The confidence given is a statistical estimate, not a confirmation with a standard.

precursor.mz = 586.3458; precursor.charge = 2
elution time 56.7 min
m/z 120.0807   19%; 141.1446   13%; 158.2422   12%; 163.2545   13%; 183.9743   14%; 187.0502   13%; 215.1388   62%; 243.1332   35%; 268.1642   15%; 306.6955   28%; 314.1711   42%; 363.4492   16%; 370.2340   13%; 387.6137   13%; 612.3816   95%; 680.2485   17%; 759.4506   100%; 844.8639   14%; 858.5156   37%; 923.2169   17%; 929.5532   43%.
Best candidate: ELAVFPIAGVR
Posterior probability: 0.90
PTMs: none; Elemental formula: C55H90N14O14; Calculated mass: 1170.6761 Da; Precursor mass error: +0.8 ppm; Cleavages seen: 4 of 10; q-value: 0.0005; Precursor neutral mass: 1170.677 Da; Order not shown by the fragments: E1-L2, P6-R11
Marked peaks:
120.0807  F immonium
215.1388  a2
243.1332  b2
306.6955  y6²⁺
314.1711  b3
612.3816  y6
759.4506  y7
858.5156  y8
929.5532  y9

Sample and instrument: The peptides result from digestion with trypsin. Instrument: Orbitrap Fusion, HCD.